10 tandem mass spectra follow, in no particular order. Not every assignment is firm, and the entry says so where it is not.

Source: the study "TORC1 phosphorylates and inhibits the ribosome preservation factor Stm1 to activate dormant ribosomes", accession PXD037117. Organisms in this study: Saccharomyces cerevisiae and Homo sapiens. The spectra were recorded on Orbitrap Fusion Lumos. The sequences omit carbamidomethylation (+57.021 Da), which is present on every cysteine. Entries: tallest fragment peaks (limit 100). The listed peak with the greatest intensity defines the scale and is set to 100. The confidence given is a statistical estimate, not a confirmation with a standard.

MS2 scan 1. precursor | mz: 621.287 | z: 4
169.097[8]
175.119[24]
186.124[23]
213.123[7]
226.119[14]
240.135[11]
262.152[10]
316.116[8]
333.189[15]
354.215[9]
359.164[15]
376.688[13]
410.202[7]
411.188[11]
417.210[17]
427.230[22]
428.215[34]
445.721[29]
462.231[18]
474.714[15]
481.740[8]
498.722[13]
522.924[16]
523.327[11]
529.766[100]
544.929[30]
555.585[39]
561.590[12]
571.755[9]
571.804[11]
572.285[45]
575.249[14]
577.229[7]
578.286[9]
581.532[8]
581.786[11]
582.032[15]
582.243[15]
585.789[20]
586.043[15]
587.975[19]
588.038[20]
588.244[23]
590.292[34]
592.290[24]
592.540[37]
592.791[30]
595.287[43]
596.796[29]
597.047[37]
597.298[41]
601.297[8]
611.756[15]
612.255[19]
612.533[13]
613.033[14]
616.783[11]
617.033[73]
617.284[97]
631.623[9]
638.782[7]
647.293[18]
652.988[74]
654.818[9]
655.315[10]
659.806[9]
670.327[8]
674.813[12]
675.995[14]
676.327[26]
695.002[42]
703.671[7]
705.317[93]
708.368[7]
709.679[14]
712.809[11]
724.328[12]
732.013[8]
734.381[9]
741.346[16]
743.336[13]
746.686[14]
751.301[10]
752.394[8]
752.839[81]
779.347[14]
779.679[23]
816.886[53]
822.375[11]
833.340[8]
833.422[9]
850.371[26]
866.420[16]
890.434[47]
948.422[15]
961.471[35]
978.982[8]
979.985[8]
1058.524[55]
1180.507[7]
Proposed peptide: KETS(ph)PQVKGEEMPAGKDQEASR 85%; or KET(ph)SPQVKGEEMPAGKDQEASR 10%
The peaks do not settle the modification site.
Intensity explained: 62%
Measured neutral mass: 2481.119 Da
Order not shown by the fragments: K1-S4, P5-Q6
Labelled peaks, taking the likeliest candidate:
- 175.119: y1
- 262.152: y2
- 333.189: y3
- 462.231: y4
- 590.292: y5
- 705.317: y6
- 417.210: y7²⁺
- 890.434: y8
- 445.721: y8²⁺
- 961.471: y9
- 1058.524: y10
- 529.766: y10²⁺
- 595.287: y11²⁺
- 659.806: y12²⁺
- 724.328: y13²⁺
- 752.839: y14²⁺
- 816.886: y15²⁺
- 544.929: y15³⁺
- 866.420: y16²⁺
- 978.982: y18²⁺
- 652.988: y18³⁺
- 751.301: b6
- 850.371: b7
- 647.293: b11²⁺
- 712.809: b12²⁺
- 631.623: b17³⁺
- 572.285: y5-H2O
- 240.135: b2-H2O
- 428.215: b4-H3PO4
- 752.394: b7-H3PO4
- 833.340: b7-NH3
- 638.782: b11-NH3²⁺
- 822.375: a7
- 596.796: p-H3PO4⁴⁺
- 616.783: p-H2O⁴⁺
- 617.033: p-NH3⁴⁺
- 169.097: int. PA
- 186.124: int. KG
- 226.119: int. PQ
- 316.116: int. GEE
- 354.215: int. PAGK
- 597.298: int. PAGKDQ
- 597.047: p-H3PO4⁴⁺+i
- 617.284: p-NH3⁴⁺+i

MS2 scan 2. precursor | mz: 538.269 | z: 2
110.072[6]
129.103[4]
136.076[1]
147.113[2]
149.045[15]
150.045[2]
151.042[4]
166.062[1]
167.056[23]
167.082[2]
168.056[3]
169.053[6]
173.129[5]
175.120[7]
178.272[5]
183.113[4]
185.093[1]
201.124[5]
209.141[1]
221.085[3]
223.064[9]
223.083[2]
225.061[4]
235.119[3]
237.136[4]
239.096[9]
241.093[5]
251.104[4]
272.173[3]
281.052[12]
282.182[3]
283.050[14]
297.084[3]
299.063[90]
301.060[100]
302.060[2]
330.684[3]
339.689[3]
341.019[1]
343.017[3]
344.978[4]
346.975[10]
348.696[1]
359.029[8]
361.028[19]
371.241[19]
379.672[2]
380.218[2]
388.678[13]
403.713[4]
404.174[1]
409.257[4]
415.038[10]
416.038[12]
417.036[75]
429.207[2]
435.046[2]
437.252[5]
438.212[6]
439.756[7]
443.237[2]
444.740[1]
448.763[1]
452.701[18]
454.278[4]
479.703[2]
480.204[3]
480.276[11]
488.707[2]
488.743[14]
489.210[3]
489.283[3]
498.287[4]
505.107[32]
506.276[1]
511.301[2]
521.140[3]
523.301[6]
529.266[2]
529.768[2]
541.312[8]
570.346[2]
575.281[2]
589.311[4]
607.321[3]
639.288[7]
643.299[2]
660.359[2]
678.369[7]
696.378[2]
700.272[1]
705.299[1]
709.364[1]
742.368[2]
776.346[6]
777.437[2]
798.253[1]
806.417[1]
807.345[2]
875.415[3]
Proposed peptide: VTVHST(ph)PVR 65%; or VTVHS(ph)TPVR 35%
The peaks do not settle the modification site.
Measured neutral mass: 1074.523 Da
Labelled peaks, taking the likeliest candidate:
- 175.120: y1
- 371.241: y3
- 639.288: y5
- 776.346: y6
- 388.678: y6²⁺
- 875.415: y7
- 438.212: y7²⁺
- 201.124: b2
- 437.252: b4
- 705.299: b6
- 454.278: y4-H3PO4
- 541.312: y5-H3PO4
- 678.369: y6-H3PO4
- 339.689: y6-H3PO4²⁺
- 379.672: y6-H2O²⁺
- 777.437: y7-H3PO4
- 429.207: y7-H2O²⁺
- 183.113: b2-H2O
- 282.182: b3-H2O
- 506.276: b5-H2O
- 607.321: b6-H3PO4
- 173.129: a2
- 409.257: a4
- 489.283: p-H3PO4²⁺
- 529.266: p-H2O²⁺
- 110.072: imm. H
- 529.768: p-H2O²⁺+i

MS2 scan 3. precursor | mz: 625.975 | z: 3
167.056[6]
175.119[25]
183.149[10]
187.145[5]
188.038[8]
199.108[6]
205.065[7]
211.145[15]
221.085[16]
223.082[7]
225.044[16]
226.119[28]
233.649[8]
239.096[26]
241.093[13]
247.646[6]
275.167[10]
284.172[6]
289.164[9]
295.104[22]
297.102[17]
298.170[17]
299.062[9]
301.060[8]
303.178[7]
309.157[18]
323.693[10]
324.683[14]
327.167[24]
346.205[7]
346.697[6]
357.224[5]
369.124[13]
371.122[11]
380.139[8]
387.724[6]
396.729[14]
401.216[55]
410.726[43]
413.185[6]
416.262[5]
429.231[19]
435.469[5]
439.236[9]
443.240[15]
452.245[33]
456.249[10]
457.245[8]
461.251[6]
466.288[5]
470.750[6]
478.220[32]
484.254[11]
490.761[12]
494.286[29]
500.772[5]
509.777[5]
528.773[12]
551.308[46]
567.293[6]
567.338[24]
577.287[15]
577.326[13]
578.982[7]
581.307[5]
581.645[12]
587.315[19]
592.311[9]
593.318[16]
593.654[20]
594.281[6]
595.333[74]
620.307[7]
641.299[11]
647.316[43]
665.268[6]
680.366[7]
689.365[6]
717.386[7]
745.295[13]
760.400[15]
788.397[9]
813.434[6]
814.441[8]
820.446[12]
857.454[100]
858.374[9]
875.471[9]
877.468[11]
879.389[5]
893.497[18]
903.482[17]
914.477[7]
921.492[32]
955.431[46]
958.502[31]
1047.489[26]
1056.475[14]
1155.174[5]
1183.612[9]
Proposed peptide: RISHTPQTPLYT(ph)PER 99%
Intensity explained: 62%
Measured neutral mass: 1874.903 Da
Order not shown by the fragments: R1-S3, Y11-T12, P13-E14
Labelled peaks:
- 175.119: y1
- 401.216: y3
- 745.295: y5
- 858.374: y6
- 955.431: y7
- 478.220: y7²⁺
- 1056.475: y8
- 641.299: y10²⁺
- 357.224: b3
- 494.286: b4
- 247.646: b4²⁺
- 595.333: b5
- 298.170: b5²⁺
- 346.697: b6²⁺
- 820.446: b7
- 410.726: b7²⁺
- 921.492: b8
- 461.251: b8²⁺
- 509.777: b9²⁺
- 484.254: y4-H3PO4
- 647.316: y5-H3PO4
- 760.400: y6-H3PO4
- 857.454: y7-H3PO4
- 429.231: y7-H3PO4²⁺
- 958.502: y8-H3PO4
- 1183.612: y10-H3PO4
- 592.311: y10-H3PO4²⁺
- 577.326: b5-H2O
- 289.164: b5-H2O²⁺
- 903.482: b8-H2O
- 452.245: b8-H2O²⁺
- 500.772: b9-H2O²⁺
- 689.365: b12-H3PO4²⁺
- 466.288: a4
- 567.338: a5
- 893.497: a8
- 593.318: p-H3PO4³⁺
- 620.307: p-NH3³⁺
- 183.149: int. PL-CO
- 199.108: int. TP
- 211.145: int. PL
- 226.119: int. PQ
- 309.157: int. TPQ-H2O
- 327.167: int. TPQ
- 439.236: int. ISHT
- 593.654: p-H3PO4³⁺+i

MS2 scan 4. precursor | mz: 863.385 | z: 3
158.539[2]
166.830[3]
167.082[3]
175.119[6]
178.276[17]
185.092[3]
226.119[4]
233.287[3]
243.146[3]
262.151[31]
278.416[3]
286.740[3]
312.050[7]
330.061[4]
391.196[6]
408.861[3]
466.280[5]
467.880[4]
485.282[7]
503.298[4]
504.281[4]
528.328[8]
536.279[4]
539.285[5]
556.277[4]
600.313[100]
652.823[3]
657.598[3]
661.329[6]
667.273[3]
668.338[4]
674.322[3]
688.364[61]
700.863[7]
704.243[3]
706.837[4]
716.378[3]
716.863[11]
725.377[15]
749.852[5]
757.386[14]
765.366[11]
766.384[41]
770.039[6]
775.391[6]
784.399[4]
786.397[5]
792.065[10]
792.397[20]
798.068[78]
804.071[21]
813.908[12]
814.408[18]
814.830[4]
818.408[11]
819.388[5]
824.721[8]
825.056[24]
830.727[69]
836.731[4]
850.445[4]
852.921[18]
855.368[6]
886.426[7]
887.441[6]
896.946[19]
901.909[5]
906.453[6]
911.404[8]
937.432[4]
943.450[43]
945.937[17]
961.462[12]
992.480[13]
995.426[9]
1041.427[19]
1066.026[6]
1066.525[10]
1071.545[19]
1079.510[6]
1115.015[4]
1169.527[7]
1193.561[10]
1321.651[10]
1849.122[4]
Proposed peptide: ISQRDPS(ph)PESNKKGES(ph)PSLESR 99%
Intensity explained: 60%
Measured neutral mass: 2587.133 Da
Order not shown by the fragments: I1-R4, P6-E9, S10-K12, G14-E15, P17-S18
Labelled peaks:
- 175.119: y1
- 262.151: y2
- 391.196: y3
- 504.281: y4
- 688.364: y6
- 855.368: y7
- 1041.427: y9
- 1169.527: y10
- 749.852: y13²⁺
- 485.282: b4
- 243.146: b4²⁺
- 600.313: b5
- 757.386: y7-H3PO4
- 886.426: y8-H3PO4
- 943.450: y9-H3PO4
- 1071.545: y10-H3PO4
- 536.279: y10-H3PO4²⁺
- 700.863: y13-H3PO4²⁺
- 813.908: y15-H3PO4²⁺
- 945.937: y17-H3PO4²⁺
- 766.384: b7-H3PO4
- 992.480: b9-H3PO4
- 1079.510: b10-H3PO4
- 1193.561: b11-H3PO4
- 1321.651: b12-H3PO4
- 661.329: b12-H3PO4²⁺
- 725.377: b13-H3PO4²⁺
- 765.366: b13-H2O²⁺
- 818.408: b15-H3PO4²⁺
- 901.909: b16-H3PO4²⁺
- 1115.015: b20-H3PO4²⁺
- 830.727: p-H3PO4³⁺
- 167.082: int. PS-H2O
- 185.092: int. PS
- 556.277: int. PESNK
- 814.408: y15-H3PO4²⁺+i
- 887.441: y8-H3PO4+i

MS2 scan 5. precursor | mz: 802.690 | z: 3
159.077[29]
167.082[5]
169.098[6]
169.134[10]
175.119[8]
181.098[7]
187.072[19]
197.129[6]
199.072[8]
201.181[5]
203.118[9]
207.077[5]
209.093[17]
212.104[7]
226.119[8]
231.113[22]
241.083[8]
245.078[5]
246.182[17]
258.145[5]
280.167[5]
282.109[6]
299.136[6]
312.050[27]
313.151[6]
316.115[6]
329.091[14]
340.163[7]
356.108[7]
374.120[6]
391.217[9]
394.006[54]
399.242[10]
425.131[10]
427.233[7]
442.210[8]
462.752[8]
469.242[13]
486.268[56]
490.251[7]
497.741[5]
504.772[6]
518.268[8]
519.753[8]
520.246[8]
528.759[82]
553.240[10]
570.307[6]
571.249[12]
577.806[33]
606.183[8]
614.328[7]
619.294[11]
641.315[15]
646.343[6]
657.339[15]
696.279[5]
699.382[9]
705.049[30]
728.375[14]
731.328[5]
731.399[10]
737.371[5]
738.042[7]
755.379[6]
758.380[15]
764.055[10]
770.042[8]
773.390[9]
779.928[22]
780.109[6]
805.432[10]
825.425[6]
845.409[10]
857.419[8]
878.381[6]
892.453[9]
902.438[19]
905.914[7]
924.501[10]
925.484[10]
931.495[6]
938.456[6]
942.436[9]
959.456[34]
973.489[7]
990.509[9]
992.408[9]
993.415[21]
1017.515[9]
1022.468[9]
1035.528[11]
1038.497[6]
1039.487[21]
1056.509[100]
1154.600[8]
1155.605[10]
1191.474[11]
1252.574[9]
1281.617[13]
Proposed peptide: FT(ph)PVASKFS(ph)PGAPGGSGSQPNQK 80%; or FT(ph)PVAS(ph)KFSPGAPGGSGSQPNQK 15%
The peaks do not settle the modification site.
Measured neutral mass: 2405.048 Da
Labelled peaks, taking the likeliest candidate:
- 486.268: y4
- 614.328: y5
- 758.380: y7
- 845.409: y8
- 902.438: y9
- 959.456: y10
- 1056.509: y11
- 528.759: y11²⁺
- 1281.617: y14
- 641.315: y14²⁺
- 905.914: y18²⁺
- 1039.487: y21²⁺
- 329.091: b2
- 258.145: y2-NH3
- 469.242: y4-NH3
- 942.436: y10-NH3
- 1038.497: y11-H2O
- 519.753: y11-H2O²⁺
- 520.246: y11-NH3²⁺
- 990.509: y21-H3PO4²⁺
- 231.113: b2-H3PO4
- 427.233: b4-H3PO4
- 1252.574: b12-H3PO4
- 212.104: int. PGG
- 226.119: int. PGA
- 299.136: int. PGGS
- 313.151: int. SQP
- 340.163: int. QPN

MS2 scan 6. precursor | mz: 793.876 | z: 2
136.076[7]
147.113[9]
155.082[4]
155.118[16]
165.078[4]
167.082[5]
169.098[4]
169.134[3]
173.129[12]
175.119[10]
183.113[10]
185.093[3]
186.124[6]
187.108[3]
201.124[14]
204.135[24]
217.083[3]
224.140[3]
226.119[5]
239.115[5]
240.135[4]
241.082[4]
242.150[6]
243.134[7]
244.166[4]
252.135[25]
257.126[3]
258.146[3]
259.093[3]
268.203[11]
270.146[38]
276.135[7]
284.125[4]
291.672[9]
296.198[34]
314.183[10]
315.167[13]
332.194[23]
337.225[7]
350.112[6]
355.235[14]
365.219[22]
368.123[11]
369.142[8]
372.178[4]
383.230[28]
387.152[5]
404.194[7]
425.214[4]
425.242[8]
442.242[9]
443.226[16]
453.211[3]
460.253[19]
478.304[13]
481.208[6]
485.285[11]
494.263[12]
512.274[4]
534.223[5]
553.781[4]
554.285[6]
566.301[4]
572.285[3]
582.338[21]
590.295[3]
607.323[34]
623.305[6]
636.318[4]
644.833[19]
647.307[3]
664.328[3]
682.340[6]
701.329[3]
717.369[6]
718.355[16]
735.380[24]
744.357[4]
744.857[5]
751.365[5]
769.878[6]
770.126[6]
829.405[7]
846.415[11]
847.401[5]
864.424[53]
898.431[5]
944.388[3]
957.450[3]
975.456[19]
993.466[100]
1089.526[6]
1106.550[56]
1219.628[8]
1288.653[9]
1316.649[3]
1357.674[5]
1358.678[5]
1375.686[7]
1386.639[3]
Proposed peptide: ISS(ph)LLEEQFQQGK 98%
Intensity explained: 64%
Measured neutral mass: 1585.737 Da
Order not shown by the fragments: I1-S2
Labelled peaks:
- 147.113: y1
- 204.135: y2
- 332.194: y3
- 460.253: y4
- 607.323: y5
- 735.380: y6
- 864.424: y7
- 993.466: y8
- 1106.550: y9
- 553.781: y9²⁺
- 1219.628: y10
- 1386.639: y11
- 201.124: b2
- 368.123: b3
- 481.208: b4
- 186.124: y2-H2O
- 187.108: y2-NH3
- 314.183: y3-H2O
- 315.167: y3-NH3
- 442.242: y4-H2O
- 443.226: y4-NH3
- 590.295: y5-NH3
- 718.355: y6-NH3
- 846.415: y7-H2O
- 847.401: y7-NH3
- 975.456: y8-H2O
- 1089.526: y9-NH3
- 1288.653: y11-H3PO4
- 644.833: y11-H3PO4²⁺
- 1375.686: y12-H3PO4
- 183.113: b2-H2O
- 270.146: b3-H3PO4
- 350.112: b3-H2O
- 383.230: b4-H3PO4
- 173.129: a2
- 453.211: a4
- 241.082: int. EE-H2O
- 243.134: int. LE
- 257.126: int. QQ
- 259.093: int. EE
- 276.135: int. QF
- 369.142: int. EEQ-H2O
- 372.178: int. LEE
- 387.152: int. EEQ
- 404.194: int. QFQ
- 534.223: int. EEQF

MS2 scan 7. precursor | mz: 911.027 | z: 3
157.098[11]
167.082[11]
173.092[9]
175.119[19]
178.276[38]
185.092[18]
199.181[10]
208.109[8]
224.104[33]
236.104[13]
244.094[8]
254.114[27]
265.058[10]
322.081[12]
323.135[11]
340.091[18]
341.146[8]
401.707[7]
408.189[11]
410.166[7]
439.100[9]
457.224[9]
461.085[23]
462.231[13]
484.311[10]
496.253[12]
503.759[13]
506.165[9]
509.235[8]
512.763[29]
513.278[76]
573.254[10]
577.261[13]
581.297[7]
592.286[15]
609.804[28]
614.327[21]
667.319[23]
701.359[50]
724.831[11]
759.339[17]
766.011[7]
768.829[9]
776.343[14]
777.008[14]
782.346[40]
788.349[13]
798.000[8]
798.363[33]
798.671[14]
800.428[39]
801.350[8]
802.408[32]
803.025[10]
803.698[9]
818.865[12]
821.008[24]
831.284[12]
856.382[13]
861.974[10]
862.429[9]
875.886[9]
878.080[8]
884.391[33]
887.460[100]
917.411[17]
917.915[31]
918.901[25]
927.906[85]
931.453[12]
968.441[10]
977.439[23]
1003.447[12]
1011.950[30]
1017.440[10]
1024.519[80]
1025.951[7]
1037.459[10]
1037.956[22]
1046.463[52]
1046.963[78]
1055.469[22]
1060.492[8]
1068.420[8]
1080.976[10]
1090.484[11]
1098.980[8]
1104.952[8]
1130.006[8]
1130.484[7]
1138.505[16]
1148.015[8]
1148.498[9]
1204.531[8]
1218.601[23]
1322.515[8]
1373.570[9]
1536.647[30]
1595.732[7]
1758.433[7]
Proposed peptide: ATS(ph)PSSS(ph)VSGDFDDGHHSVSTPGPSR 55%; or ATS(ph)PSSSVS(ph)GDFDDGHHSVSTPGPSR 30%; or ATS(ph)PSS(ph)SVSGDFDDGHHSVSTPGPSR 5%
The peaks do not settle the modification site.
Measured neutral mass: 2730.059 Da
Labelled peaks, taking the likeliest candidate:
- 175.119: y1
- 513.278: y5
- 614.327: y6
- 701.359: y7
- 800.428: y8
- 887.460: y9
- 1024.519: y10
- 512.763: y10²⁺
- 581.297: y11²⁺
- 1218.601: y12
- 609.804: y12²⁺
- 667.319: y13²⁺
- 724.831: y14²⁺
- 1595.732: y15
- 798.363: y15²⁺
- 884.391: y17²⁺
- 927.906: y18²⁺
- 977.439: y19²⁺
- 798.000: y23³⁺
- 173.092: b2
- 340.091: b3
- 496.253: y5-NH3
- 503.759: y10-H2O²⁺
- 918.901: y18-H2O²⁺
- 968.441: y19-H2O²⁺
- 1011.950: y20-H3PO4²⁺
- 1055.469: y21-H3PO4²⁺
- 1098.980: y22-H3PO4²⁺
- 322.081: b3-H2O
- 506.165: b5-H2O
- 157.098: int. PS-CO
- 167.082: int. PS-H2O
- 185.092: int. PS
- 265.058: int. S(ph)P

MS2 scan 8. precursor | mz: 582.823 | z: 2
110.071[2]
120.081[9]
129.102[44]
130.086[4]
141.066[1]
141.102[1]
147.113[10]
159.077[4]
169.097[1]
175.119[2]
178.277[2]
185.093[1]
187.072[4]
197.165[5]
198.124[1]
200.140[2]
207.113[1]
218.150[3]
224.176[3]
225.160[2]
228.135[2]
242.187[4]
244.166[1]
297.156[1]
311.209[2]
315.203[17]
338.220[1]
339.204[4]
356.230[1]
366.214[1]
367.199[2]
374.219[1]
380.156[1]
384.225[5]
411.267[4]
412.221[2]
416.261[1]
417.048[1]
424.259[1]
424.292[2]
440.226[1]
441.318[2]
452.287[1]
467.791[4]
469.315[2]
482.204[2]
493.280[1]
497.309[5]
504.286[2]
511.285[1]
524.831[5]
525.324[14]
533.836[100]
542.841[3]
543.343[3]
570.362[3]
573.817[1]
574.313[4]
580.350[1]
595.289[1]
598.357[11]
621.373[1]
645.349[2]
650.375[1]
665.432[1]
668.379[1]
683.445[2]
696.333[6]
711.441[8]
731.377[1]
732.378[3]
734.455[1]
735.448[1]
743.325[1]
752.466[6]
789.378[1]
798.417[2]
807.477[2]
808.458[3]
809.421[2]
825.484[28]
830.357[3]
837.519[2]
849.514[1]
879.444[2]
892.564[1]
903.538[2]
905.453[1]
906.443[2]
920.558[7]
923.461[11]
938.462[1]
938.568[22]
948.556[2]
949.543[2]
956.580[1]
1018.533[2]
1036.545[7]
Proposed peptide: KLNLTLS(ph)PAK 99%
Intensity explained: 73%
Measured neutral mass: 1163.631 Da
Order not shown by the fragments: none
Labelled peaks:
- 147.113: y1
- 218.150: y2
- 315.203: y3
- 482.204: y4
- 595.289: y5
- 696.333: y6
- 809.421: y7
- 923.461: y8
- 1036.545: y9
- 242.187: b2
- 356.230: b3
- 469.315: b4
- 570.362: b5
- 683.445: b6
- 1018.533: b9
- 129.102: y1-H2O
- 130.086: y1-NH3
- 200.140: y2-H2O
- 384.225: y4-H3PO4
- 497.309: y5-H3PO4
- 598.357: y6-H3PO4
- 711.441: y7-H3PO4
- 825.484: y8-H3PO4
- 905.453: y8-H2O
- 906.443: y8-NH3
- 938.568: y9-H3PO4
- 224.176: b2-H2O
- 225.160: b2-NH3
- 338.220: b3-H2O
- 339.204: b3-NH3
- 452.287: b4-NH3
- 665.432: b6-H2O
- 752.466: b7-H3PO4
- 849.514: b8-H3PO4
- 920.558: b9-H3PO4
- 441.318: a4
- 533.836: p-H3PO4²⁺
- 573.817: p-H2O²⁺
- 574.313: p-NH3²⁺
- 141.102: int. PA-CO
- 169.097: int. PA
- 228.135: int. LN

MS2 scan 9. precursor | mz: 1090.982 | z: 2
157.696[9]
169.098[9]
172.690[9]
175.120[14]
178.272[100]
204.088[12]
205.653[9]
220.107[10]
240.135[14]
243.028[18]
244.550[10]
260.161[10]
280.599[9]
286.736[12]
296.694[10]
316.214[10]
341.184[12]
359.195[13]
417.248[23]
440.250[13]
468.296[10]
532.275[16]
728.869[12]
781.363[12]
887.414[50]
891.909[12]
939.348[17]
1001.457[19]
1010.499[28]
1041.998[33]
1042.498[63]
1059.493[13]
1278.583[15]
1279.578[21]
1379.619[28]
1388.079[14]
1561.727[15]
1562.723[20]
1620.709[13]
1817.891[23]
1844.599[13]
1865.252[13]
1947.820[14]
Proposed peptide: no peptide assigned
Measured neutral mass: 2179.949 Da

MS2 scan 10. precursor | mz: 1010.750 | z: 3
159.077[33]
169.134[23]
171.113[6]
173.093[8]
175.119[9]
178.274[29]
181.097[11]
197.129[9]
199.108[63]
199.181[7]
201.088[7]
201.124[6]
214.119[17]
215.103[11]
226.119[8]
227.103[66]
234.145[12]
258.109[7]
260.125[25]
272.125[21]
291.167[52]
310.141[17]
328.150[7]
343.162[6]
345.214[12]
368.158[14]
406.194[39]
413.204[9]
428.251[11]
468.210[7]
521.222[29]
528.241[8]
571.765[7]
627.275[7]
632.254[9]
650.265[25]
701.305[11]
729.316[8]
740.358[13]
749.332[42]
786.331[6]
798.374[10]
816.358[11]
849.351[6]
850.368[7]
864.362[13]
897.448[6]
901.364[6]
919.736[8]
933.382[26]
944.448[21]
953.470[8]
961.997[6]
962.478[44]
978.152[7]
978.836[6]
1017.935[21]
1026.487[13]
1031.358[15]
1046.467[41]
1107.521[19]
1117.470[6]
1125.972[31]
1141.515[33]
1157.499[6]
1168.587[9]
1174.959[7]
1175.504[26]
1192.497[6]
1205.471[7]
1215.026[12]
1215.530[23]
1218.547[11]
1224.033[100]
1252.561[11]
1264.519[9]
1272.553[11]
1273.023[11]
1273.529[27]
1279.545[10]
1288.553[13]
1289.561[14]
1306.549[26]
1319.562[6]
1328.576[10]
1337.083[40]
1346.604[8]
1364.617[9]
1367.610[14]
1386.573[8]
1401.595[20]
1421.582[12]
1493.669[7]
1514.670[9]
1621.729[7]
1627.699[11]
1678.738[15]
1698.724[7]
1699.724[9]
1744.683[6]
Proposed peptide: SATPEPVTDNRDVEDMELS(ph)DVEDDGSK 99%
Intensity explained: 57%
Measured neutral mass: 3029.228 Da
Order not shown by the fragments: S1-A2, P4-E5, P6-V7, T8-L18, S26-K27
Labelled peaks:
- 234.145: y2
- 291.167: y3
- 406.194: y4
- 521.222: y5
- 650.265: y6
- 749.332: y7
- 864.362: y8
- 1031.358: y9
- 1174.959: y20²⁺
- 1273.023: y22²⁺
- 159.077: b2
- 260.125: b3
- 632.254: y6-H2O
- 933.382: y9-H3PO4
- 1046.467: y10-H3PO4
- 1175.504: y11-H3PO4
- 1306.549: y12-H3PO4
- 1421.582: y13-H3PO4
- 1017.935: y18-H3PO4²⁺
- 1125.972: y20-H3PO4²⁺
- 1224.033: y22-H3PO4²⁺
- 1264.519: y22-NH3²⁺
- 1288.553: y23-H3PO4²⁺
- 1337.083: y24-H3PO4²⁺
- 468.210: b5-H2O
- 169.134: int. PV-CO
- 171.113: int. TP-CO
- 173.093: int. AT
- 181.097: int. TP-H2O
- 197.129: int. PV
- 199.108: int. TP
- 201.124: int. VT
- 215.103: int. DV
- 227.103: int. PE
- 310.141: int. TPE-H2O
- 328.150: int. TPE
- 413.204: int. PVTD
- 1273.529: y22²⁺+i